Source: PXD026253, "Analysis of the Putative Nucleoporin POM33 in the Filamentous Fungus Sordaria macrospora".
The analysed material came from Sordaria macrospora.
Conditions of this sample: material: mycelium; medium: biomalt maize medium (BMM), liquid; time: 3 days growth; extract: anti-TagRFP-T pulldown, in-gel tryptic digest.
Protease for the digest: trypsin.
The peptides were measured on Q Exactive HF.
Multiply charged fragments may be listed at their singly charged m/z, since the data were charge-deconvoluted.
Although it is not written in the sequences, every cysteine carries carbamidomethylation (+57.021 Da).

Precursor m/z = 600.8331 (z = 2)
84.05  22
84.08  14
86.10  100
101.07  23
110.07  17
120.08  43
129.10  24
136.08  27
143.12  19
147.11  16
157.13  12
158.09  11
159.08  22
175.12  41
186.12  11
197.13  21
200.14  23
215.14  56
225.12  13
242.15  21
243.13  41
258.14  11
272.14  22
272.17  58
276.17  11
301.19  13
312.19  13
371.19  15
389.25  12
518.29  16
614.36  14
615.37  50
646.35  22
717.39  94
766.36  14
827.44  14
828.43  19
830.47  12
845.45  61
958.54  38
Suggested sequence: ELLQAQELTR (99%)
Calculated mass: 1199.6510 Da; Mass error: +0.5 ppm; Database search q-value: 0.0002; Organism: Sordaria macrospora; Precursor neutral mass: 1199.652 Da
Ion assignments: 86.10 -> immonium L/I; 717.39 -> y6; 845.45 -> y7; 215.14 -> a2; 243.13 -> b2; 175.12 -> y1; 958.54 -> y8; 101.07 -> immonium Q; 84.05 -> immonium E-H2O; 646.35 -> y5; 242.15 -> internal LQ; 828.43 -> y7-NH3; 518.29 -> y4; 371.19 -> internal QEL; 827.44 -> y7-H2O; 225.12 -> b2-H2O; 389.25 -> y3; 276.17 -> y2; 158.09 -> y1-NH3